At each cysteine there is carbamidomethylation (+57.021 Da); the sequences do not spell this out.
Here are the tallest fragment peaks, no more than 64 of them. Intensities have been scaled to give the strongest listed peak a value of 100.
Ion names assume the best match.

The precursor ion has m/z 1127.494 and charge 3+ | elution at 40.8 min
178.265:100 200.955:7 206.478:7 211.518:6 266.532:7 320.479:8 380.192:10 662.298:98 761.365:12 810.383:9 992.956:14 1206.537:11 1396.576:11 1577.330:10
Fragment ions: y6 at 662.30; y7 at 761.37; y12 at 1206.54; y20++ at 992.96; b8 at 810.38; b14 at 1396.58; int. PGPQ at 380.19
Sequence: NAEQNGPVDGQGDNPGPQAAEQGTDTAVPSESDK, probability 0.60
Precursor neutral mass: 3379.460 Da

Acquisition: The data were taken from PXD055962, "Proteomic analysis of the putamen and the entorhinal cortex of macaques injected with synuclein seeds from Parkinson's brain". Recorded for this sample: organism: Papio (baboon). Proteins were subjected to digestion with trypsin. Measured on Orbitrap Fusion Lumos (HCD).